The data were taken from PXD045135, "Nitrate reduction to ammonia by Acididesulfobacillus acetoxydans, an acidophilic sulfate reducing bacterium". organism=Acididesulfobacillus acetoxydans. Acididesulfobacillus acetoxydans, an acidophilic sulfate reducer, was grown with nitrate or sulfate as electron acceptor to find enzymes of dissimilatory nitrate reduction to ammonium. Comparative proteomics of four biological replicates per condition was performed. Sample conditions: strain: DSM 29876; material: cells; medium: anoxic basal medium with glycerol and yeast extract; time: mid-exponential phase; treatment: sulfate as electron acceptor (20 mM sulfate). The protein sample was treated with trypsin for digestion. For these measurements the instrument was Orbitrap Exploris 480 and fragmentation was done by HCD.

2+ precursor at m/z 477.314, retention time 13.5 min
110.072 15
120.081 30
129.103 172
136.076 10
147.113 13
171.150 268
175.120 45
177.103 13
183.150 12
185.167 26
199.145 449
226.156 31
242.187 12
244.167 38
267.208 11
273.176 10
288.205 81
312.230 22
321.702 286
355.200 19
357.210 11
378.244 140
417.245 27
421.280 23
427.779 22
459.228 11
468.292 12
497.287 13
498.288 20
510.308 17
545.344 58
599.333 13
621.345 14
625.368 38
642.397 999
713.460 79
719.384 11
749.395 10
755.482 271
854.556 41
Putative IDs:
1. VVIPKEIR (confident)
PTMs: none | Calculated monoisotopic mass: 952.6070 Da | Share of listed intensity explained: 83% | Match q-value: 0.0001 | From protein: Stage V sporulation protein T (DEACI_0532, A0A8S0W1U2) | Organism: Acididesulfobacillus acetoxydans | Neutral mass: 952.613 Da
Fragment ions:
175.120,y1
288.205,y2
417.245,y3
545.344,y4
273.176,y4^2
642.397,y5
321.702,y5^2
755.482,y6
378.244,y6^2
854.556,y7
427.779,y7^2
199.145,b2
312.230,b3
625.368,y5-NH3
171.150,a2
226.156,int(PK)
355.200,int(PKE)